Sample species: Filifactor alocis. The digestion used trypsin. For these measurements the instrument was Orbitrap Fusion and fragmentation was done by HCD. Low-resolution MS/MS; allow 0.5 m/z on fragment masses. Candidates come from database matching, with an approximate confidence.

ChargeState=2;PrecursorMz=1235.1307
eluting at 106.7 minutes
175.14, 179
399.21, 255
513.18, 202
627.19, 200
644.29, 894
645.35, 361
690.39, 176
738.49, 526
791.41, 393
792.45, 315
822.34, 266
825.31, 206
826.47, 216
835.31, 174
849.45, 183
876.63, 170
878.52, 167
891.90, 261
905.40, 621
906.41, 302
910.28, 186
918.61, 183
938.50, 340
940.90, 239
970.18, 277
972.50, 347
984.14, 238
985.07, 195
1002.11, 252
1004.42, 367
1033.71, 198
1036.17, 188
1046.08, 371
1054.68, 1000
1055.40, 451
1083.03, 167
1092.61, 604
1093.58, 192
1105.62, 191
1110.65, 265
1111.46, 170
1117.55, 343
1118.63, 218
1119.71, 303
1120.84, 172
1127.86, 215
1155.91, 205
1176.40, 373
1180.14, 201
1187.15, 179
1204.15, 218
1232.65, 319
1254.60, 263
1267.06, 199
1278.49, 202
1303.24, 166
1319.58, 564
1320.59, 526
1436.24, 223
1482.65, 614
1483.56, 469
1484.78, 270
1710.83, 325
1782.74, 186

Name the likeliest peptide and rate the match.
FTIPTEANLYSDLVNFPC[Carbamidomethyl]VLR
Probability correct: 99%

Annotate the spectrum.
| m/z | ion |
|---|---|
| 1054.68 | y18++ |
| 644.29 | y5 |
| 905.40 | y7 |
| 1482.65 | y12 |
| 1319.58 | y11 |
| 1320.59 | y11 M+1 |
| 1483.56 | y12 M+1 |
| 791.41 | y6 |
| 1004.42 | y8 |
| 645.35 | y5 M+1 |
| 1117.55 | y9 |
| 1232.65 | y10 |
| 906.41 | y7 M+1 |
| 1118.63 | y9 M+1 |
| 627.19 | y5-NH3 |
| 175.14 | y1 |

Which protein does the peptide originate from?
fructose-bisphosphate aldolase (HMPREF0389_00042, D6GR38), residues 213 to 233.

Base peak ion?
m/z 1054.68 = y18++; the last 18 residues (PTEANLYSDLVNFPCVLR), charge 2+.

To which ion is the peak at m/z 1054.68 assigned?
m/z 1054.68 is y18++: the last 18 residues (PTEANLYSDLVNFPCVLR), charge 2+.